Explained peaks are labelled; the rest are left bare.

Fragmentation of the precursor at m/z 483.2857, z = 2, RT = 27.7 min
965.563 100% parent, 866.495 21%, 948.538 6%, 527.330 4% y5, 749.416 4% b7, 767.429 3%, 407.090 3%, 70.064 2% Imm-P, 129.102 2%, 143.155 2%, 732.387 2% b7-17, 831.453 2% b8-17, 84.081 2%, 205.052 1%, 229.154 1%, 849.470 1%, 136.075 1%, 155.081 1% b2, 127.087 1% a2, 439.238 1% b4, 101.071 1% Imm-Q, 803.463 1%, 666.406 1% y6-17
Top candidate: GPQRPGRVV
Match confidence: probable
Chemical formula: C41H72N16O11 | Share of listed intensity explained: 73% | Bonds covered: 3 of 8 | Protein match: Ras and Rab interactor 1 (RIN1, Q13671) | Location: 48-56 | Protein's organism: Homo sapiens | Neutral mass: 964.557 Da | Stretches of unproven order: G1-P2, Q3-R4, P5-R7

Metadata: The specimen is from Homo sapiens. Recorded for this sample: extract: MHC class I immunoprecipitated peptides. Digestion enzyme: none used. The experiment used orbitrap as its mass spectrometer.